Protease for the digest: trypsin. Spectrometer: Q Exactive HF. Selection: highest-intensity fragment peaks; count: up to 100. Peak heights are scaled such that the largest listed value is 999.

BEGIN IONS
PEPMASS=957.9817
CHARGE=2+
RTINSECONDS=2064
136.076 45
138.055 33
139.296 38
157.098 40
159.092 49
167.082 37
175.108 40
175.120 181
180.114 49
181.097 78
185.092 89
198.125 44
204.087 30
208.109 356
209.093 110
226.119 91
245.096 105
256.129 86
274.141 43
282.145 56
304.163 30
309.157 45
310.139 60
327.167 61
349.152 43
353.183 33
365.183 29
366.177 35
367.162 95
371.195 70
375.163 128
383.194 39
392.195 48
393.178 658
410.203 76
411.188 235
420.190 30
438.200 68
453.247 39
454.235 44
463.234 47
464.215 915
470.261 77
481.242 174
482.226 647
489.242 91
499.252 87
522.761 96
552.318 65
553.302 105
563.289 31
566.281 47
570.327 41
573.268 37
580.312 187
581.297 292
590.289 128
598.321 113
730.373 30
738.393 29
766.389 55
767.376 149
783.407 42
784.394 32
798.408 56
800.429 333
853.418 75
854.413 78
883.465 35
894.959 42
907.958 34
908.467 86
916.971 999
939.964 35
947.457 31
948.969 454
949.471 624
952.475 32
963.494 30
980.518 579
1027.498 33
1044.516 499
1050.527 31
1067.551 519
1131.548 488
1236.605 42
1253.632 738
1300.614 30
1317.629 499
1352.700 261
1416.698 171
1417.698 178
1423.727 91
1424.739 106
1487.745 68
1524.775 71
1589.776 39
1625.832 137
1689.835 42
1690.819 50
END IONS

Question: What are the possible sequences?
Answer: {"QPTTAVWSPM(ox)PLTNAER": "99%"}

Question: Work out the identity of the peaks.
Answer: 1253.632 = y11-CH4SO | 482.226 = b5-NH3 | 949.471 = p-NH3++ | 980.518 = y9-CH4SO | 1067.551 = y10-CH4SO | 1044.516 = y9 | 1317.629 = y11 | 1131.548 = y10 | 948.969 = p-H2O++ | 208.109 = b2-H2O | 800.429 = y7 | 581.297 = b6-NH3 | 1352.700 = y12-CH4SO | 411.188 = b4-NH3 | 580.312 = b6-H2O | 175.120 = y1 | 1417.698 = y12 M+1 | 481.242 = b5-H2O | 1416.698 = y12 | 767.376 = b7-NH3 | 1625.832 = y15-CH4SO | 590.289 = y5 | 598.321 = b6 | 209.093 = b2-NH3 | 1424.739 = y13-CH4SO M+1 | 245.096 = int(PM(ox)) | 522.761 = y9++ | 1423.727 = y13-CH4SO | 489.242 = y4 | 226.119 = b2 | 185.092 = int(SP) | 499.252 = b5 | 256.129 = int(TTA-H2O) | 854.413 = b8-NH3 | 470.261 = int(PTTAV) | 410.203 = b4-H2O | 853.418 = b8-H2O | 1524.775 = y14-CH4SO | 371.195 = int(PTTA) | 1487.745 = y13 | 327.167 = b3 | 310.139 = b3-NH3 | 766.389 = b7-H2O | 159.092 = imm. W | 566.281 = y10++ | 309.157 = b3-H2O | 198.125 = a2 | 274.141 = int(TTA) | 783.407 = y7-NH3 | 1689.835 = y15 | 570.327 = a6 | 157.098 = int(SP-CO) | 167.082 = int(SP-H2O) | 573.268 = y5-NH3 | 883.465 = y8-CH4SO | 1027.498 = y9-NH3 | 784.394 = b7 | 947.457 = y8 | 1300.614 = y11-NH3 | 304.163 = y2

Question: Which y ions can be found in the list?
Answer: y1, y2, y4, y5, y7, y8, y9, y10, y11, y12, y13 and y15.

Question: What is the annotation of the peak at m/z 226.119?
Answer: The peak at m/z 226.119 is assigned to b2, which represents the first 2 residues (QP), charge 1+.